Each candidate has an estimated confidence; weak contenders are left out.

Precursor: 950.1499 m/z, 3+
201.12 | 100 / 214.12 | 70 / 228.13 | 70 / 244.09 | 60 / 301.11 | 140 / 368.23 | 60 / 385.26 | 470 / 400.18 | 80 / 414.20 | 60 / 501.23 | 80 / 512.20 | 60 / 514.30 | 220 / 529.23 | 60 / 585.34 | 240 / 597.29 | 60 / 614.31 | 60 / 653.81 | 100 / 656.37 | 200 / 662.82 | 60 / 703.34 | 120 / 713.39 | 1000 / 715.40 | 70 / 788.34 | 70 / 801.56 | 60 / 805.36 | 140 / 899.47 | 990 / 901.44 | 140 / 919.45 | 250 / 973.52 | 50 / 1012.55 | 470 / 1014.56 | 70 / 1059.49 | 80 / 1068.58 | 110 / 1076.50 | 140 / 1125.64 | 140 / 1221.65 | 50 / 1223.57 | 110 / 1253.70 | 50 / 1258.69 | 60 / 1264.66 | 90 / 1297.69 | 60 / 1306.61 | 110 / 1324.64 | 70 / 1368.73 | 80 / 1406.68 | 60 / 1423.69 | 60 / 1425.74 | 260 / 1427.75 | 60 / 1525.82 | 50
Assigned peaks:
ion	m/z
int LS	201.12
b2	228.13
int DQ	244.09
int GDQ	301.11
y3-NH3	368.23
y3	385.26
int VGDQ	400.18
int GDQL	414.20
y4	514.30
y5	585.34
y6	656.37
y7	713.39
b7-NH3	788.34
b7	805.36
y8	899.47
y9	1012.55
b10-NH3	1059.49
b10	1076.50
y10	1125.64
b11	1223.57
y11	1253.70
b12-H2O	1306.61
b12	1324.64
y12	1368.73
b13-NH3	1406.68
b13	1423.69
y13	1425.74
Top hit: LNM[Oxidation]GPEFLSAFTVGDQLLWGAAEPLR
Confidence in the match: very high
Chemical formula: C130H198N32O38S | Calculated monoisotopic mass: 2847.4266 Da | Intensity explained: 76% | Backbone bonds with an ion: 16 of 25 | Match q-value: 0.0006 | Residues whose order the peaks leave open: L1-N2, M3-F7, L8-A10, P24-R26

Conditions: Digest: trypsin. Note that the instrument was Q Exactive.